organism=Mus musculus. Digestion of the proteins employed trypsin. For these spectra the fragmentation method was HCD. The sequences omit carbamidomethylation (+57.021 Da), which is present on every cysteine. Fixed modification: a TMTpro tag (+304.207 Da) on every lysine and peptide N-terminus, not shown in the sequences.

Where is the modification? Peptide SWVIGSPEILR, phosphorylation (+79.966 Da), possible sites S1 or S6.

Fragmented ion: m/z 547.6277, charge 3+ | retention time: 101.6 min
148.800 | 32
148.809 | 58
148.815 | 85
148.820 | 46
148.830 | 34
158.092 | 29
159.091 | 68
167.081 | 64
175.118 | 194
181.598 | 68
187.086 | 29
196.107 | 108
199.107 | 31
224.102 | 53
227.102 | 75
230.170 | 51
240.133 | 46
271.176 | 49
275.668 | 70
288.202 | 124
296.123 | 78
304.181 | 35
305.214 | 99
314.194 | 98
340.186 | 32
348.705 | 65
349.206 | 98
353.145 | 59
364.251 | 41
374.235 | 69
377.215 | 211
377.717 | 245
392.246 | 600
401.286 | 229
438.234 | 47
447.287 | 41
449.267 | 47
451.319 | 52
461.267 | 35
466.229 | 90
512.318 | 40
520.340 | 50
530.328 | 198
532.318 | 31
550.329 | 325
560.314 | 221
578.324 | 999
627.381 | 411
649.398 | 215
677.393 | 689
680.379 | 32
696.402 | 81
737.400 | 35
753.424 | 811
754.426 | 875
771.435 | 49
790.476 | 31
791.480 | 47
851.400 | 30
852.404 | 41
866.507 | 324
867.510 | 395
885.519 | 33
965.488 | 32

The modification resides on S6; written in full, SWVIGS(ph)PEILR. The modification must be on S6, not on S1, to fit b1 at 392.246, b2 at 578.324 and b3 at 677.393.

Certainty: secure
Interpreted peaks: 158.092 is y1-17 | 159.091 is imm W | 175.118 is y1 | 199.107 is int PE-28 | 227.102 is int PE | 271.176 is y2-17 | 288.202 is y2 | 305.214 is cleaved tag | 314.194 is y5^2+ | 340.186 is int PEI | 348.705 is y6-98^2+ | 364.251 is a1 | 377.215 is y7-98^2+ | 392.246 is b1 | 401.286 is y3 | 512.318 is y4-18 | 530.328 is y4 | 550.329 is a2 | 560.314 is b2-18 | 578.324 is b2 | 627.381 is y5 | 649.398 is a3 | 677.393 is b3 | 696.402 is y6-98 | 753.424 is y7-98 | 790.476 is b4 | 851.400 is y7 | 866.507 is y8-98